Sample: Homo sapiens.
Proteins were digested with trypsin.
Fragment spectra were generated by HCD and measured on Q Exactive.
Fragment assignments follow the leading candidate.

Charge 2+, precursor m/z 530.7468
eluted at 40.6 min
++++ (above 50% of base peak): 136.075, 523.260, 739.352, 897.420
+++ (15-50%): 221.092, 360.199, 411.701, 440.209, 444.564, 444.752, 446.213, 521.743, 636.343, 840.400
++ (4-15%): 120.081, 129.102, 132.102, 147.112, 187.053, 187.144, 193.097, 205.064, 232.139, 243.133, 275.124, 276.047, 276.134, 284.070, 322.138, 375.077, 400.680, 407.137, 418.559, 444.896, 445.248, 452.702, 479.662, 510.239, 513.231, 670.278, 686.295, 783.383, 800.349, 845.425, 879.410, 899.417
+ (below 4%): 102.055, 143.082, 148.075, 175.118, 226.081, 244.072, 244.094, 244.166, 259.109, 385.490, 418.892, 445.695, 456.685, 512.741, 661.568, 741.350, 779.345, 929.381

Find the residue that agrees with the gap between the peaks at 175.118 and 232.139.
The peaks are 57.021 apart, matching glycine (G) with residue mass 57.021.

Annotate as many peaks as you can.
{"175.118": "y1 +R", "232.139": "y2 +G", "360.199": "y3 +Q", "523.260": "y4 +Y", "636.343": "y5 +I", "739.352": "y6 +C", "840.400": "y7 +T", "897.420": "y8 +G", "221.092": "b2 +YG", "322.138": "b3 +T", "411.701": "y7-H2O++", "879.410": "y8-H2O", "440.209": "y8-H2O++", "407.137": "b4-H2O", "193.097": "a2", "521.743": "p-H2O++", "187.053": "internal-TC-H2O", "205.064": "internal-TC", "136.075": "imm. Y"}

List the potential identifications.
YGTCIYQGR (prob. 0.99)

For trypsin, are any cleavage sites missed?
No site was missed.